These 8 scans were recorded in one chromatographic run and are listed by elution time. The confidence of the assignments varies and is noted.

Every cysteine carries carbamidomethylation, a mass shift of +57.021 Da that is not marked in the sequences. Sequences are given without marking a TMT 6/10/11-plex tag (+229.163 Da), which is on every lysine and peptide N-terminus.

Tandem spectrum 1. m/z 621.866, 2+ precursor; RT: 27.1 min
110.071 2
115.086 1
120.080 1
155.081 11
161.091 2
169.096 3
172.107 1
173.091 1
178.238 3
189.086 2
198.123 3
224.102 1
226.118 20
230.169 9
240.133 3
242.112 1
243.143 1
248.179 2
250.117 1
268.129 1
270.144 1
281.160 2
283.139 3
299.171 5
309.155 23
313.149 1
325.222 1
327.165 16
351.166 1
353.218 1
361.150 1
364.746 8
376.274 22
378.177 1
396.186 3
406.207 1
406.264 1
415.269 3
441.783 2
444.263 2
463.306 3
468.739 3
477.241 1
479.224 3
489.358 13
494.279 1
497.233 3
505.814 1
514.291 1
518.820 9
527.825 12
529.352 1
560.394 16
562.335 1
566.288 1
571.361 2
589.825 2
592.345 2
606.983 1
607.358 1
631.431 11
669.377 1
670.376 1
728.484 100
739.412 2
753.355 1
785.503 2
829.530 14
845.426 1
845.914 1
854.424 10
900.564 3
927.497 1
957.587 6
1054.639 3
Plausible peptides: no peptide assigned

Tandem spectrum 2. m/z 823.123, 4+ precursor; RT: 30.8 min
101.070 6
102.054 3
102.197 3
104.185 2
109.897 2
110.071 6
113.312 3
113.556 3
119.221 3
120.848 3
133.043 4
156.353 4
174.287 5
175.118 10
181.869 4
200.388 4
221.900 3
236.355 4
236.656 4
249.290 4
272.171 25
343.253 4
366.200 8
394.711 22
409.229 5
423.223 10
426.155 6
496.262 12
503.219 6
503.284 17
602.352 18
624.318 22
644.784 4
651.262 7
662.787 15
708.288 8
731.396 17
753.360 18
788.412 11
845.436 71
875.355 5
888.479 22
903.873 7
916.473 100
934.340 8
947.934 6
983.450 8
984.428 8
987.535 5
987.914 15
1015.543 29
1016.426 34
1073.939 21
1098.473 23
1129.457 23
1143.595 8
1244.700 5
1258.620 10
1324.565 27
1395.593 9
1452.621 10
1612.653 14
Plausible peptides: unassigned

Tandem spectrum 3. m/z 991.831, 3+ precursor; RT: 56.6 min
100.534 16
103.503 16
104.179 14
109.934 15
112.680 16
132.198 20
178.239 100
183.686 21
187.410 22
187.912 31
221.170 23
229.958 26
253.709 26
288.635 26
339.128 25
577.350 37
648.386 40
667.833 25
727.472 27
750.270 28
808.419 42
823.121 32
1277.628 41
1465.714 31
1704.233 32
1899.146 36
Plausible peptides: unidentified

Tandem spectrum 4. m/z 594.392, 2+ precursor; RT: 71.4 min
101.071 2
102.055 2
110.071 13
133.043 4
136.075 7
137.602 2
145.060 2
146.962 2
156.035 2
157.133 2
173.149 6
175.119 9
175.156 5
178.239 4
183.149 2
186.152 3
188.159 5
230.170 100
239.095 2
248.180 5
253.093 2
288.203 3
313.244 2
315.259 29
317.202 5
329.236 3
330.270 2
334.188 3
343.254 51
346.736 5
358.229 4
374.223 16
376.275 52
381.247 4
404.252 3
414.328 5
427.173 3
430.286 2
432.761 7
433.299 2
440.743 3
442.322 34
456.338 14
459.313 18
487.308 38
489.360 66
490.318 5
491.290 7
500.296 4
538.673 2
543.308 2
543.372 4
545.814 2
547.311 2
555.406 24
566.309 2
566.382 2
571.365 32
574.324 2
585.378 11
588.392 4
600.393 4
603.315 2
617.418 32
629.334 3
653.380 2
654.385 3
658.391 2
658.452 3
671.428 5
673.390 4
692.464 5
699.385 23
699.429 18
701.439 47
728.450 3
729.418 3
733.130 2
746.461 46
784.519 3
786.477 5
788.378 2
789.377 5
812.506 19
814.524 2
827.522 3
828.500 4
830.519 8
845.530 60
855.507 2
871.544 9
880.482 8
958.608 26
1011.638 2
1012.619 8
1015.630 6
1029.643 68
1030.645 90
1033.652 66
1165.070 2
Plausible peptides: no confident match

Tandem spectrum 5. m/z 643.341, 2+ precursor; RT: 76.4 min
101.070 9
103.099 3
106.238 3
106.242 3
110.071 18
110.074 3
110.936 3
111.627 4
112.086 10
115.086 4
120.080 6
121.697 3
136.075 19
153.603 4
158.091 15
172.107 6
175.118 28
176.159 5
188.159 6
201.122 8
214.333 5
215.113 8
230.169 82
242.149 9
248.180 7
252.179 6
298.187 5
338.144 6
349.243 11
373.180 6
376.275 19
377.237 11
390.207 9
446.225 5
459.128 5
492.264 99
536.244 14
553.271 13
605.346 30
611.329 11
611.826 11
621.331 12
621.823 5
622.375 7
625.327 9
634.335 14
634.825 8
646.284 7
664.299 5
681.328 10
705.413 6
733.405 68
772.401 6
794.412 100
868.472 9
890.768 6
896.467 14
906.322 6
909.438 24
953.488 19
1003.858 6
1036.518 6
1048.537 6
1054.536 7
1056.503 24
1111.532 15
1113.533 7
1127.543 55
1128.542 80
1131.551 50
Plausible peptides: unknown

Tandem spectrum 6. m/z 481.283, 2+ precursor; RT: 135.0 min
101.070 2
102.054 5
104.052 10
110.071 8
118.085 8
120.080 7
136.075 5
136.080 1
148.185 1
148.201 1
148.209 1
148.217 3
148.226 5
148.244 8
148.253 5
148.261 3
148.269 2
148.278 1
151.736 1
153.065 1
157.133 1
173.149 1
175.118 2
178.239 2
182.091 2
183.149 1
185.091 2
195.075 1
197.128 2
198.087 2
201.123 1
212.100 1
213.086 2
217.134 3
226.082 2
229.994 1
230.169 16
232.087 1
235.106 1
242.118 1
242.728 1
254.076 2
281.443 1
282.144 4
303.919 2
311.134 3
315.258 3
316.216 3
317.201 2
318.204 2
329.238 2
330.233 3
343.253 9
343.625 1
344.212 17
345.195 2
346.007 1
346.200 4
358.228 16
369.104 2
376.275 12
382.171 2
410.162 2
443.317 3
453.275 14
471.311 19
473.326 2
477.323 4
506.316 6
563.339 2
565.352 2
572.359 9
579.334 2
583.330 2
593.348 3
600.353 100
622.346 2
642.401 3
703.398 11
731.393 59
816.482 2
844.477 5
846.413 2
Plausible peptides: unknown

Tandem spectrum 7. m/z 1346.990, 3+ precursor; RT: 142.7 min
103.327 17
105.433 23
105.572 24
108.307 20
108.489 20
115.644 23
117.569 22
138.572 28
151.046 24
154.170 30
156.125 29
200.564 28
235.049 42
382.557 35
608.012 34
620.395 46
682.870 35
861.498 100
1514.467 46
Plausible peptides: none found

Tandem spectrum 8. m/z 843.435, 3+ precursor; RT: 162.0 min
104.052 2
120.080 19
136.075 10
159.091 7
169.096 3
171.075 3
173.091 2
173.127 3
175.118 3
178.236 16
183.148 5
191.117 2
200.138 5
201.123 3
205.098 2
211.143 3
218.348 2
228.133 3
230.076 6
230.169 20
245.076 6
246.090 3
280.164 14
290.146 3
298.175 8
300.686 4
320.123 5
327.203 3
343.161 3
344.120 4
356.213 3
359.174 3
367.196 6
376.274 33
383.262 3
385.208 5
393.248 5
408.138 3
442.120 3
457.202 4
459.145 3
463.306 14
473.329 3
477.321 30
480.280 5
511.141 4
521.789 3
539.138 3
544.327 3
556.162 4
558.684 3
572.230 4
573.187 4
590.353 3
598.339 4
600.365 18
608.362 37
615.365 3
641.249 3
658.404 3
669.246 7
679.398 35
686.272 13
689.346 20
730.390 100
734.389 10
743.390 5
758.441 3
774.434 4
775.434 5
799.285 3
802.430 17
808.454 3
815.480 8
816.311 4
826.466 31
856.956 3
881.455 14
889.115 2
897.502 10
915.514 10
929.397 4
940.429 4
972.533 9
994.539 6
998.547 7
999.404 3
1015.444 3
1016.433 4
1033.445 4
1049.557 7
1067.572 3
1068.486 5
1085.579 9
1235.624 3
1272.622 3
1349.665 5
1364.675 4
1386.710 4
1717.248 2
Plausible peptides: unidentified

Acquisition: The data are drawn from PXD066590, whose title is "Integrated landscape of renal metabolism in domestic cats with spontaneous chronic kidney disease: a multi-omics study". Biological source: Felis catus. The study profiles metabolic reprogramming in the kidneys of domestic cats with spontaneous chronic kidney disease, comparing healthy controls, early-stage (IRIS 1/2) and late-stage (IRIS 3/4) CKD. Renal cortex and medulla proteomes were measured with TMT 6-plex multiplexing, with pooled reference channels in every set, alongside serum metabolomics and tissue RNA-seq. Experimental condition: material: kidney cortex. Protein digestion was performed with trypsin. The peptides were measured on Orbitrap Fusion Lumos.